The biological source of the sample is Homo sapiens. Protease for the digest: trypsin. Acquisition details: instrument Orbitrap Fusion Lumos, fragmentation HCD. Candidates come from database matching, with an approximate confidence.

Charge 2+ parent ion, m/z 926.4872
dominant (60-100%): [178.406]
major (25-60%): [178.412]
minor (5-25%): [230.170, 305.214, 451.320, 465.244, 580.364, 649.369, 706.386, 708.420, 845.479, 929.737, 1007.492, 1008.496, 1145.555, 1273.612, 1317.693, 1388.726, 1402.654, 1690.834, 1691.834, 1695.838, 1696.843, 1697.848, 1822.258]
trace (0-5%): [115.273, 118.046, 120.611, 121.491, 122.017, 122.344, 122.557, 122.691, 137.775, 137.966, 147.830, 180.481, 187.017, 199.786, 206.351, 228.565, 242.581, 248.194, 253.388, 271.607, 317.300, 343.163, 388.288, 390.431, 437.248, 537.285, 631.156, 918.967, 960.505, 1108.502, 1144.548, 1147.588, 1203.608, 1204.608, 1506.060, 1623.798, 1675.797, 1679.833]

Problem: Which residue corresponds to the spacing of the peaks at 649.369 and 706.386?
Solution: The match is glycine (G): gap 57.017, residue mass 57.021.

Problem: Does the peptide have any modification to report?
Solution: Yes, it bears a TMTpro tag on the N-terminus, carbamidomethylation on C1 and a TMTpro tag on K10.

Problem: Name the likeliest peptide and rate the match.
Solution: [TMTpro]-C[Carbamidomethyl]ALGWDHQEK[TMTpro] - 99%

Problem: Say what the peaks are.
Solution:
| m/z | ion |
|---|---|
| 305.214 | tag ion |
| 437.248 | a1 |
| 451.320 | y1 |
| 465.244 | b1 |
| 580.364 | y2 |
| 649.369 | b3 |
| 706.386 | b4 |
| 708.420 | y3 |
| 845.479 | y4 |
| 960.505 | y5 |
| 1007.492 | b6 |
| 1008.496 | b6 isotope |
| 1144.548 | b7 |
| 1145.555 | b7 isotope |
| 1203.608 | y7 |
| 1204.608 | y7 isotope |

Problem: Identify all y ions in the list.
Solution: y1, y2, y3, y4, y5 and y7.

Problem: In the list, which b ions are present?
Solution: b1, b3, b4, b6 and b7.

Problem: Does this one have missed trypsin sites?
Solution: No, none.